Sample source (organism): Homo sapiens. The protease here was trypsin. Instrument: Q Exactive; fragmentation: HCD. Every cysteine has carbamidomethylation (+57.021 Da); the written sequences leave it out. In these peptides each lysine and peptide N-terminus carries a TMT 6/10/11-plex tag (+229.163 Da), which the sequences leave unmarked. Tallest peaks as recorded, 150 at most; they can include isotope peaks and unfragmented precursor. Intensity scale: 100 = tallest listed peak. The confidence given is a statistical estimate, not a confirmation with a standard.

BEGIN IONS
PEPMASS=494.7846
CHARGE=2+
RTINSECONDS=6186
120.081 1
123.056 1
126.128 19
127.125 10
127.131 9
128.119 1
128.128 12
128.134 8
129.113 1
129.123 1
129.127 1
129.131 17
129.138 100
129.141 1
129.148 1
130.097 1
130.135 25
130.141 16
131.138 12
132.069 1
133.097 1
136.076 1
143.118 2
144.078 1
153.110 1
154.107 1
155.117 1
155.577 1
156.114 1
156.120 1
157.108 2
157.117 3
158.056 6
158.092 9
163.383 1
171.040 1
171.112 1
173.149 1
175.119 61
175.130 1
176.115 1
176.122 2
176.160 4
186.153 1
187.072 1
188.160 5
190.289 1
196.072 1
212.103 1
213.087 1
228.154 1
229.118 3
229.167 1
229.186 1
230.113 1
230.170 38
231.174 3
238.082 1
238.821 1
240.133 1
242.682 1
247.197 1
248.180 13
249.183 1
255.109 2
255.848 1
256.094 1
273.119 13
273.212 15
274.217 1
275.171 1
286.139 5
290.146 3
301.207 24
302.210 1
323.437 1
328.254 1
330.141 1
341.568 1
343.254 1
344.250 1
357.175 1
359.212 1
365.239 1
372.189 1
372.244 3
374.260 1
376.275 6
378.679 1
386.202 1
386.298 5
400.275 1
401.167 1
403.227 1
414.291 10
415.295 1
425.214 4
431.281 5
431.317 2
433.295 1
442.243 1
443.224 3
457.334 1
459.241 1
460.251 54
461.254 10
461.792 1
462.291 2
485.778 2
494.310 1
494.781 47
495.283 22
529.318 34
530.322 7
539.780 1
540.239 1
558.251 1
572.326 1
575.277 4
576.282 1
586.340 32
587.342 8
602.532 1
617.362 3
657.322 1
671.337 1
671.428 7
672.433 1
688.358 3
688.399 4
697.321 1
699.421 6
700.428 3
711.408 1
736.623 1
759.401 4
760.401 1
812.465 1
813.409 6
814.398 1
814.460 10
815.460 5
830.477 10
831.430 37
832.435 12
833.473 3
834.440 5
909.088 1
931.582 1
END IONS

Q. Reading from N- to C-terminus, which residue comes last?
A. Arginine, R.

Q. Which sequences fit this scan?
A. AIDGLDR (99%)

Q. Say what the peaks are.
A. 126.128: reporter ion | 127.125: reporter ion | 127.131: reporter ion | 128.128: reporter ion | 128.134: reporter ion | 129.113: immonium R | 129.127: reporter ion | 129.131: reporter ion | 129.138: reporter ion | 129.141: reporter ion | 130.135: reporter ion | 130.141: reporter ion | 131.138: reporter ion | 143.118: int. GL-CO | 157.108: y1-H2O | 158.092: y1-NH3 | 171.112: int. GL | 175.119: y1 | 176.122: y1 M+1 | 229.118: int. ID | 230.170: whole tag | 231.174: whole tag M+1 | 273.119: y2-NH3 | 273.212: a1 | 274.217: a1 M+1 | 286.139: int. IDG | 290.146: y2 | 301.207: b1 | 302.210: b1 M+1 | 386.202: y3-NH3 | 386.298: a2 | 401.167: int. DGLD | 403.227: y3 | 414.291: b2 | 415.295: b2 M+1 | 442.243: y4-H2O | 443.224: y4-NH3 | 460.251: y4 | 461.254: y4 M+1 | 485.778: prec-H2O 2+ | 494.781: prec 2+ | 495.283: prec 2+ M+1 | 529.318: b3 | 530.322: b3 M+1 | 558.251: y5-NH3 | 575.277: y5 | 576.282: y5 M+1 | 586.340: b4 | 587.342: b4 M+1 | 671.337: y6-NH3 | 671.428: a5 | 672.433: a5 M+1 | 688.358: y6 | 699.421: b5 | 700.428: b5 M+1

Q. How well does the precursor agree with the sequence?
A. The calculated m/z comes out at 494.7849, for an error of -0.6 ppm.

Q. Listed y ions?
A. y1, y2, y3, y4, y5 and y6.

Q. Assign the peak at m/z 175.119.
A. You are looking at y1 at m/z 175.119, which corresponds to the last residue (R), charge 1+.